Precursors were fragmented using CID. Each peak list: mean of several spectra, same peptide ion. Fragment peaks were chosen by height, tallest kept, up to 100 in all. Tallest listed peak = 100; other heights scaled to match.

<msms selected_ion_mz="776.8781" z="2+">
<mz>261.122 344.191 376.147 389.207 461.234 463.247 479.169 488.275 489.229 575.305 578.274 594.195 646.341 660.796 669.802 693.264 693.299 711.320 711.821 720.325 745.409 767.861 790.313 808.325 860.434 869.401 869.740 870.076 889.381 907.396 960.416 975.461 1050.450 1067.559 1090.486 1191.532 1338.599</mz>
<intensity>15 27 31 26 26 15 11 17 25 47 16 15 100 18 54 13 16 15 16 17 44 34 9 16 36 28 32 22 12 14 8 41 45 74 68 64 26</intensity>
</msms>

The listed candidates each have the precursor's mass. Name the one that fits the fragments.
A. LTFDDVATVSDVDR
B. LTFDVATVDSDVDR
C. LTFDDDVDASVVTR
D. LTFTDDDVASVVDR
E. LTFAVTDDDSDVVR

D: LTFTDDDVASVVDR. b and y ions matched: 5 for A, 6 for B, 4 for C, 17 for D and 6 for E.

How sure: 99%
Assignments: y6 646.341 | y10 1090.486 | y11 1191.532 | y12^2+ 669.802 | y5 575.305 | y7 745.409 | y9 975.461 | y8 860.434 | precursor-H2O^2+ 767.861 | b3-H2O 344.191 | y3 389.207 | y12 1338.599 | y12-H2O^2+ 660.796 | y13^2+ 720.325 | y4 488.275 | b7 808.325 | b5 578.274 | b6 693.299 | y13-H2O^2+ isotope 711.821 | y13-H2O^2+ 711.320 | b4 463.247 | b8 907.396 | b8-H2O 889.381 | int(FTDD) 479.169 | b7-H2O 790.313 | b9-H2O 960.416